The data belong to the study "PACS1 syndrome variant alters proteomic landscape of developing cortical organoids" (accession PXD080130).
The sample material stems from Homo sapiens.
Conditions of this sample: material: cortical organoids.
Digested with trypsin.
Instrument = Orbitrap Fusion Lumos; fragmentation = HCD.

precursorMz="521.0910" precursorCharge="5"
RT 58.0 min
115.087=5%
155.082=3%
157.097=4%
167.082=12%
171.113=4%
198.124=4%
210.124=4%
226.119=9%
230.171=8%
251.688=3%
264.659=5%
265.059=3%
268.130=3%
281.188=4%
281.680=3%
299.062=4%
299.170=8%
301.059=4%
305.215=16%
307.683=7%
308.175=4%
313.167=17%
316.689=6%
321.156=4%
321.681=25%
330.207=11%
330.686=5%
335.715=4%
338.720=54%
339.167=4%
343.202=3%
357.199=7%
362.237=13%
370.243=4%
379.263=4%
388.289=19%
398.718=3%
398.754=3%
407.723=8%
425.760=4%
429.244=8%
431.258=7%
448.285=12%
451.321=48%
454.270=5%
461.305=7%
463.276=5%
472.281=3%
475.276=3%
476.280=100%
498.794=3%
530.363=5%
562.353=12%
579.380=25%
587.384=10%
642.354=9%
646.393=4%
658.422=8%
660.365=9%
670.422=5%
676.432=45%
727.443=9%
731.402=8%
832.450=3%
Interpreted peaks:
451.32 → y_1
579.38 → y_2
676.43 → y_3
338.72 → y_3++
362.24 → b_1
476.28 → b_2
660.37 → b_4
731.40 → b_5
832.45 → b_6
562.35 → y_2-NH3
281.68 → y_2-NH3++
658.42 → y_3-H2O
330.21 → y_3-NH3++
472.28 → y_6-H3PO4++
642.35 → b_4-H2O
448.29 → a_2
155.08 → internal GP
198.12 → internal PQ-CO
226.12 → internal PQ
265.06 → internal S(+79.97)P
530.36 → internal PK(+304.21)
587.38 → internal GPK(+304.21)
305.22 → intact tag
Proposed sequence: (+304.21)-GNPSATAGPK(+304.21)AS(+79.97)PTPQK(+304.21) - likely; alternatively (+304.21)-GNPSATAGPK(+304.21)ASPT(+79.97)PQK(+304.21) - unlikely
The peaks do not settle the modification site.